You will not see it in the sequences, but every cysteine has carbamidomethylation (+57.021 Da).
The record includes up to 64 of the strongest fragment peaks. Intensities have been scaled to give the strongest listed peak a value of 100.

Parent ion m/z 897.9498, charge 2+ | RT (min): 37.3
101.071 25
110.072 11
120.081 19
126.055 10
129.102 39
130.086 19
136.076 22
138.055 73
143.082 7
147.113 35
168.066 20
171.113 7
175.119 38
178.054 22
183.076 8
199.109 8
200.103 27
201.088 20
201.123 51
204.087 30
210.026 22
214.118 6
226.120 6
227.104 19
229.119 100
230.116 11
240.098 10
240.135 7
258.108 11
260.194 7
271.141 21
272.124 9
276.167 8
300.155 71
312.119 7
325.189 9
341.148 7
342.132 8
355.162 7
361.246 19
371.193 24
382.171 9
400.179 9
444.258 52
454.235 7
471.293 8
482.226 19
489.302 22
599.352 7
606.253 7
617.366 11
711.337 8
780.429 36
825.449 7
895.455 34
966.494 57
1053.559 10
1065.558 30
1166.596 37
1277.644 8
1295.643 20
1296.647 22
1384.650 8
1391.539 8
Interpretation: VEAAQETVADYQQTIK with an M+1 precursor
Estimated confidence: 0.90
Modifications: none
Chemical formula: C77H124N20O29
Monoisotopic mass: 1792.8843 Da
Share of listed intensity explained: 65%
Protein match: Dynactin subunit 1 (DCTN1, Q14203)
Species: Homo sapiens
Precursor neutral mass: 1793.885 Da (M+1 peak)
Marked peaks: 147.113 = y(1) +K; 260.194 = y(2) +I; 361.246 = y(3) +T; 489.302 = y(4) +Q; 617.366 = y(5) +Q; 780.429 = y(6) +Y; 895.455 = y(7) +D; 966.494 = y(8) +A; 1065.558 = y(9) +V; 1166.596 = y(10) +T; 1295.643 = y(11) +E; 229.119 = b(2) +VE; 300.155 = b(3) +A; 371.193 = b(4) +A; 129.102 = y(1)-H2O; 130.086 = y(1)-NH3; 471.293 = y(4)-H2O; 599.352 = y(5)-H2O; 1277.644 = y(11)-H2O; 482.226 = b(5)-NH3; 711.337 = b(7)-H2O; 201.123 = a(2); 143.082 = internal AA; 171.113 = internal VA; 183.076 = internal EA-H2O; 200.103 = internal AQ; 201.088 = internal EA; 230.116 = internal QT; 240.098 = internal QE-H2O; 258.108 = internal QE; 271.141 = internal AAQ; 272.124 = internal EAA; 101.071 = imm Q; 136.076 = imm Y; 1296.647 = y(11) iso1

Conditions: The biological material was derived from Homo sapiens. Recorded for this sample: material: purified centrosomes; extract: centrosome fraction; method: nanoLC-MS/MS, Q Exactive. Cleaved with trypsin. Fragmentation: HCD.